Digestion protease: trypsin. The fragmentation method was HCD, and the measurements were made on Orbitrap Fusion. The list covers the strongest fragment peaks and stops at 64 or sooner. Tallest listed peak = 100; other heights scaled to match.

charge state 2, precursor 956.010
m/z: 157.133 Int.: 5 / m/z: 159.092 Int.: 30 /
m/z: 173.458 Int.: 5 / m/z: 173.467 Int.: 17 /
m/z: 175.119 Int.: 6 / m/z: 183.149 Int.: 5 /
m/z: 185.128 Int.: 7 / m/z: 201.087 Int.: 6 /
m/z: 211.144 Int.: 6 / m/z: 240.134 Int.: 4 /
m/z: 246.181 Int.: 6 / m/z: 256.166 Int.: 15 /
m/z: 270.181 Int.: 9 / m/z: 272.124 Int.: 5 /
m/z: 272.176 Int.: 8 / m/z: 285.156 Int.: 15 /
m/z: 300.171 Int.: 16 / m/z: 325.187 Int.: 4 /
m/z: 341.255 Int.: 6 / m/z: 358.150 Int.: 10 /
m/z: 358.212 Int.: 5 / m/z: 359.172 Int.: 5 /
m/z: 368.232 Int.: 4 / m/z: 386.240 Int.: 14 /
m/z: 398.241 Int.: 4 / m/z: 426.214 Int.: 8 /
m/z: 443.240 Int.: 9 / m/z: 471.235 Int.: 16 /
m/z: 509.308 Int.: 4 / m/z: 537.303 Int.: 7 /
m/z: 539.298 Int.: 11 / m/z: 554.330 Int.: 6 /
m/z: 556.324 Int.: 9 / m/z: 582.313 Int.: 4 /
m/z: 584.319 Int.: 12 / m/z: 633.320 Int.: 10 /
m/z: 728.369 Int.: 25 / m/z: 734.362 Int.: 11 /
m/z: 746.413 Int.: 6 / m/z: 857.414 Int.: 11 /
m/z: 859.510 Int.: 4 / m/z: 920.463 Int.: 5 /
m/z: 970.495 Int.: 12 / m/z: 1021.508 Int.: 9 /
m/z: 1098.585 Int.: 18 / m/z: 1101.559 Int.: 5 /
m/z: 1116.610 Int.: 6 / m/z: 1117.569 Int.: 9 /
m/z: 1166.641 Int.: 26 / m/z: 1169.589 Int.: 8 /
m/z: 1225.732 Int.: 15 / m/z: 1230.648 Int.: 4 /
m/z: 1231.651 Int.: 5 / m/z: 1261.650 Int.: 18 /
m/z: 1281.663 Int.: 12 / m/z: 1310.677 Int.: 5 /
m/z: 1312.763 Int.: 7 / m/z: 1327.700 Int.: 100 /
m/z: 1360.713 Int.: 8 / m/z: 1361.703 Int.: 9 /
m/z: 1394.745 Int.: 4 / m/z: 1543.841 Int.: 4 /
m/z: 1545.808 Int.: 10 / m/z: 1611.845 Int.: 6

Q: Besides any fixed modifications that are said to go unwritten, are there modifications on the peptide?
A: No.

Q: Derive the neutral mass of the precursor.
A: The neutral mass is 1910.005 Da, from (m/z − 1.00728) × 2.

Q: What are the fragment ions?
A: 175.119 y(1) | 728.369 y(6) | 857.414 y(7) | 970.495 y(8) | 1117.569 y(9) | 1230.648 y(10) | 1327.700 y(11) | 1611.845 y(14) | 300.171 b(2) | 471.235 b(4) | 584.319 b(5) | 1310.677 y(11)-17 | 272.176 a(2) | 443.240 a(4) | 556.324 a(5) | 183.149 int(IP-28) | 211.144 int(IP) | 285.156 int(GNI) | 325.187 int(NIP) | 358.150 int(WGN) | 358.212 int(PLF) | 159.092 W immonium | 1231.651 y(10) isotope

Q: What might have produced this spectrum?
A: LWGNIPLFLEPVNENR (99%)